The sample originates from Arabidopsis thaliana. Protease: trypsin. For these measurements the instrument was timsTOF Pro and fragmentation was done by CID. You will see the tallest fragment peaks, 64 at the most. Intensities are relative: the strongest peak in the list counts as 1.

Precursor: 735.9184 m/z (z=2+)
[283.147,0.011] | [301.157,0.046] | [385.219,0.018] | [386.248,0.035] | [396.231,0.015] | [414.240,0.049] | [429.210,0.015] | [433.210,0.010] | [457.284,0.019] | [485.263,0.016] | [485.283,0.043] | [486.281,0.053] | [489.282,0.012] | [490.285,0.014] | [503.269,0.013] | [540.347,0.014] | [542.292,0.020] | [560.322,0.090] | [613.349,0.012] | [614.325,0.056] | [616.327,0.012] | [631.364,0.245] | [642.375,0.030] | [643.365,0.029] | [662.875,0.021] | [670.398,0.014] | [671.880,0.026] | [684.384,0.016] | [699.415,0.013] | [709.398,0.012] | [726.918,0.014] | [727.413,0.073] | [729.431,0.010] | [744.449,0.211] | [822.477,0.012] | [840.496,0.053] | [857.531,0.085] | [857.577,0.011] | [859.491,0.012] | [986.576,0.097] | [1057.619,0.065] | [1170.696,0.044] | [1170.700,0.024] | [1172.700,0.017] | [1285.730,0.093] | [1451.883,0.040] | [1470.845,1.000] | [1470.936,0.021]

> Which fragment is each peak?
mz,ion
283.147,b3-H2O
301.157,b3
386.248,a4
396.231,b4-H2O
414.240,b4
457.284,a5
485.283,b5
489.282,y4
560.322,y5
613.349,y6-H2O
614.325,b6
631.364,y6
643.365,y12^2
662.875,b13^2
699.415,a7
709.398,b7-H2O
726.918,p-H2O^2
727.413,b7
744.449,y7
822.477,b8-H2O
840.496,b8
857.531,y8
986.576,y9
1057.619,y10
1170.696,y11
1285.730,y12
1470.845,p

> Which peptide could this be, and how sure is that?
GKDLAELIAAGREK [firm, 99%]

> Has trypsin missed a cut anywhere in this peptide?
2 found, after K2 and R12.

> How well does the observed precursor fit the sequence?
Theoretical m/z 735.9174; mass error +1.4 ppm.

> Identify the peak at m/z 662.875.
The ion b13^2 gives the peak at m/z 662.875; it corresponds to the first 13 residues (GKDLAELIAAGRE), charge 2+.